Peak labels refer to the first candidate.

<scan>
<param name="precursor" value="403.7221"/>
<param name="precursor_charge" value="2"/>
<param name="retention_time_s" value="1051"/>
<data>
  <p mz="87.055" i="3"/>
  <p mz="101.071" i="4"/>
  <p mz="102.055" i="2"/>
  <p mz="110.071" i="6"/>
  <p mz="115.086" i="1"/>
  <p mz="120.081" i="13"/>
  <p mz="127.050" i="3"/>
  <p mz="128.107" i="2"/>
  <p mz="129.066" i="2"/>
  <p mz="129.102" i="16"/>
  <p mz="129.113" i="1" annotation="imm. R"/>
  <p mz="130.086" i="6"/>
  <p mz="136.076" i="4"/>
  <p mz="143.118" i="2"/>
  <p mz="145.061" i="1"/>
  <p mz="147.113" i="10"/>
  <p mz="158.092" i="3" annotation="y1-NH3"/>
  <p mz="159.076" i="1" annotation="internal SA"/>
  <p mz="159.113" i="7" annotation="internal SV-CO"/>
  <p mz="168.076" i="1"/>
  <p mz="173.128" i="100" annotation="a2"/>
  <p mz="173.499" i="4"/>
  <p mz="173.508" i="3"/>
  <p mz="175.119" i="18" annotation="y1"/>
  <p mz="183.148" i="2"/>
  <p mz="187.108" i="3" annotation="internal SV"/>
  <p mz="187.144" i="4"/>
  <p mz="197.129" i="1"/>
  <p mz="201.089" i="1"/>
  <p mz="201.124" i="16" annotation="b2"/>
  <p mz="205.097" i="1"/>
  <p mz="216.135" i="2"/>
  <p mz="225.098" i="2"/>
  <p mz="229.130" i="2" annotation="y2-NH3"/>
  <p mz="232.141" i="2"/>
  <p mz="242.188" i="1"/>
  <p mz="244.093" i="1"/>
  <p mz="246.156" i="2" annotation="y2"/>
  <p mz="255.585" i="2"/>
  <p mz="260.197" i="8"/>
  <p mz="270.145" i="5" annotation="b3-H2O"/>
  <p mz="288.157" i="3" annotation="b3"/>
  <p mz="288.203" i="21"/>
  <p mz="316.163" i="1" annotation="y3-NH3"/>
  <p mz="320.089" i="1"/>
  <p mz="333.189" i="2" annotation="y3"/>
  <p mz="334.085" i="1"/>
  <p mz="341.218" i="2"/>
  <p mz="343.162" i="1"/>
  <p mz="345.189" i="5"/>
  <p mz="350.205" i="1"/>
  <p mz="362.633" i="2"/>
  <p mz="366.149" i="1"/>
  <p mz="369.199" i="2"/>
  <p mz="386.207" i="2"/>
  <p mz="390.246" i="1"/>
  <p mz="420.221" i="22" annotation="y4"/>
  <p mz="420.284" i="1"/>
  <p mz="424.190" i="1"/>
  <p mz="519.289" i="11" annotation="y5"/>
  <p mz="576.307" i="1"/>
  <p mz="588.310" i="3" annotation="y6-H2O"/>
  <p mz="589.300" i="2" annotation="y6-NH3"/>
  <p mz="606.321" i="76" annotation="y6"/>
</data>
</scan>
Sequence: SISVSSAR (0.99)
Chemical formula: C32H59N11O13
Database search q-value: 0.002
From protein: Keratin 15 (KRT15, A0A8D1U7B0)
Position in protein: 141-148
Organism: Sus scrofa
Neutral mass: 805.430 Da

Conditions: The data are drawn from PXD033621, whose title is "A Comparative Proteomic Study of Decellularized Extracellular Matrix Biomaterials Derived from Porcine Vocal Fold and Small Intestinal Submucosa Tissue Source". The sample originates from Sus scrofa. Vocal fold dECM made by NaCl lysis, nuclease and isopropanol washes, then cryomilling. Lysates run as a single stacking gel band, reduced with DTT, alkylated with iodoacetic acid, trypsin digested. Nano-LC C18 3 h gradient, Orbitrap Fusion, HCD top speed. Conditions of this sample: material: vocal fold; treatment: native (not decellularized). Digestion enzyme: trypsin. The spectra were recorded on Orbitrap Fusion.